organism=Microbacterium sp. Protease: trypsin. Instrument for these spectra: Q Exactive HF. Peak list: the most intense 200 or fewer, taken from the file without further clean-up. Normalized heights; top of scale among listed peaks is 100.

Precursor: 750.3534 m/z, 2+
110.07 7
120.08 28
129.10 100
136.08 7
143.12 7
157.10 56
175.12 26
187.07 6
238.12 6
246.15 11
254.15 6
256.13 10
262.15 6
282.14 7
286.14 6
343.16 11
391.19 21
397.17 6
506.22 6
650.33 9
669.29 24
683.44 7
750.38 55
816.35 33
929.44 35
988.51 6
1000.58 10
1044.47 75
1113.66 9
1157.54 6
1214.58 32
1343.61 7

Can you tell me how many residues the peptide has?
13 residues.

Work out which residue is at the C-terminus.
R (arginine).

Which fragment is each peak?
175.12 (y1) | 262.15 (y2) | 391.19 (y3) | 506.22 (y4) | 669.29 (y5) | 816.35 (y6) | 929.44 (y7) | 1044.47 (y8) | 1157.54 (y9) | 1214.58 (y10) | 1343.61 (y11) | 157.10 (b2) | 286.14 (b3) | 343.16 (b4) | 129.10 (a2) | 187.07 (EG internal) | 120.08 (imm F) | 136.08 (imm Y)

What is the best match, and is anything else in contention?
#1 GVEGIDLFYDESR, 0.99

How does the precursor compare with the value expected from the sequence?
Error -1.2 ppm vs. calculated m/z 750.3543.

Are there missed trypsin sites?
Missed cleavages: none.

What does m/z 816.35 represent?
The ion y6 gives the peak at m/z 816.35; it corresponds to the last 6 residues (FYDESR), charge 1+.